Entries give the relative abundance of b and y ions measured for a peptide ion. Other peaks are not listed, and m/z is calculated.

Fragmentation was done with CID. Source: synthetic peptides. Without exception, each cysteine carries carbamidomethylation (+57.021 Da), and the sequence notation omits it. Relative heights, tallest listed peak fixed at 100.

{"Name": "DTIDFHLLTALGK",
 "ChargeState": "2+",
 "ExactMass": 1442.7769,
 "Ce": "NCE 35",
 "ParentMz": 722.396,
 "peak_list": [[204.134,2,"y2"],[217.082,3,"b2"],[317.218,10,"y3"],[330.166,4,"b3"],[358.239,1,"y7++"],[365.164,1,"b6++"],[388.255,11,"y4"],[426.769,17,"y8++"],[445.193,18,"b4"],[478.248,1,"b8++"],[489.303,31,"y5"],[500.303,21,"y9++"],[557.816,41,"y10++"],[564.290,4,"b10++"],[592.261,9,"b5"],[602.387,38,"y6"],[614.358,69,"y11++"],[620.832,2,"b11++"],[649.343,4,"b12++"],[664.882,100,"y12++"],[715.471,46,"y7"],[729.320,9,"b6"],[842.404,26,"b7"],[852.530,95,"y8"],[955.488,25,"b8"],[999.599,71,"y9"],[1056.536,11,"b9"],[1114.625,47,"y10"],[1127.573,20,"b10"],[1227.710,6,"y11"],[1240.657,36,"b11"],[1297.679,16,"b12"]]}

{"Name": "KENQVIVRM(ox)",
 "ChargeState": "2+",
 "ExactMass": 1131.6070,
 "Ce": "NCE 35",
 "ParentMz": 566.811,
 "peak_list": [[166.053,2,"y1"],[258.145,26,"b2"],[300.161,1,"b5++"],[322.154,37,"y2"],[372.188,12,"b3"],[381.221,1,"y6++"],[406.237,1,"b7++"],[421.223,51,"y3"],[438.242,5,"y7++"],[484.288,100,"b8++"],[500.246,6,"b4"],[502.763,2,"y8++"],[599.315,20,"b5"],[633.375,56,"y5"],[712.399,25,"b6"],[761.434,25,"y6"],[811.467,65,"b7"],[875.477,76,"y7"],[967.568,6,"b8"],[1004.519,78,"y8"]]}

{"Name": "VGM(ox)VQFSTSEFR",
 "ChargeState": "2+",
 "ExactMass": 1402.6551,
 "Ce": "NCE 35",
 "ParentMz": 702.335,
 "peak_list": [[304.133,25,"b3"],[322.187,19,"y2"],[363.674,1,"y6++"],[403.201,18,"b4"],[437.209,1,"y7++"],[451.230,12,"y3"],[501.238,1,"y8++"],[531.260,25,"b5"],[538.262,23,"y4"],[624.290,20,"y10++"],[639.310,27,"y5"],[652.801,8,"y11++"],[678.328,30,"b6"],[726.342,79,"y6"],[765.360,7,"b7"],[866.408,5,"b8"],[873.410,100,"y7"],[953.440,3,"b9"],[1001.469,75,"y8"],[1082.482,8,"b10"],[1100.537,31,"y9"],[1229.551,5,"b11"],[1247.573,1,"y10"],[1304.594,1,"y11"]]}

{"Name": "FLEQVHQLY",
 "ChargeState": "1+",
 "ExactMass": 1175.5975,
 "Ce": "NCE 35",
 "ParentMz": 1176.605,
 "peak_list": [[390.202,1,"b3"],[423.224,1,"y3"],[518.261,1,"b4"],[560.283,17,"y4"],[617.329,4,"b5"],[659.351,3,"y5"],[754.388,26,"b6"],[787.410,3,"y6"],[882.447,74,"b7"],[916.452,4,"y7"],[995.531,100,"b8"],[1029.536,1,"y8"]]}

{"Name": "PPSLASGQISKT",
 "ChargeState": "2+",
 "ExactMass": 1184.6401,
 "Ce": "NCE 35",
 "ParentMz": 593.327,
 "peak_list": [[195.113,1,"b2"],[248.160,8,"y2"],[282.145,4,"b3"],[317.182,7,"y6++"],[335.193,13,"y3"],[360.698,1,"y7++"],[395.229,9,"b4"],[396.217,2,"y8++"],[448.277,7,"y4"],[466.266,16,"b5"],[496.275,1,"y10++"],[533.798,3,"b11++"],[544.801,52,"y11++"],[553.298,19,"b6"],[576.335,5,"y5"],[610.320,2,"b7"],[633.357,6,"y6"],[720.389,20,"y7"],[738.378,35,"b8"],[791.426,16,"y8"],[851.462,100,"b9"],[904.510,7,"y9"],[938.494,80,"b10"],[991.542,12,"y10"],[1066.589,6,"b11"],[1088.595,13,"y11"]]}